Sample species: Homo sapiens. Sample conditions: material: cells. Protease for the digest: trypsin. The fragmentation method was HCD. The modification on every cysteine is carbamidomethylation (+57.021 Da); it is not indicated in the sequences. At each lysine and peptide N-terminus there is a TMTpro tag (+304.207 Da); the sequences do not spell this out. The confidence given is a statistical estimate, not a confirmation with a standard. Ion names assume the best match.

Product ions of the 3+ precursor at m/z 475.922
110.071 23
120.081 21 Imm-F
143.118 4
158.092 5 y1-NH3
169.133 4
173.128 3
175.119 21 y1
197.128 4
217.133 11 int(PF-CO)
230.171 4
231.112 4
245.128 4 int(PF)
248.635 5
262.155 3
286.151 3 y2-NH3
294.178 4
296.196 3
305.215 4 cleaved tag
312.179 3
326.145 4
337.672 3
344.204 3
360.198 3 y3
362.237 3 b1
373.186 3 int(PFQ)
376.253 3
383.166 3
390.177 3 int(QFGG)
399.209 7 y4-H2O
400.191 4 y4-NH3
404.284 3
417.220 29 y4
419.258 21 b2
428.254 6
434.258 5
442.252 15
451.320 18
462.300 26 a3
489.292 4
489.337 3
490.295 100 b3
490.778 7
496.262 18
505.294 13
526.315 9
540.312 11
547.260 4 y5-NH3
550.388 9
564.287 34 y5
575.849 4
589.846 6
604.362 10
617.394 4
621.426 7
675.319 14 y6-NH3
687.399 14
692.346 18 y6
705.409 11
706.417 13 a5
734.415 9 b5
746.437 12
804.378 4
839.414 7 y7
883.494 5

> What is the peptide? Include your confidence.
GGAPFQFGGQR
Conf.: 0.99

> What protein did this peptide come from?
Death-inducer obliterator 1 (DIDO1, Q9BTC0), residues 1883 to 1893.

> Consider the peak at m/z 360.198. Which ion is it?
The signal at m/z 360.198 corresponds to y3, namely the last 3 residues (GQR), charge 1+.

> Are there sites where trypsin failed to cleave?
No site was missed.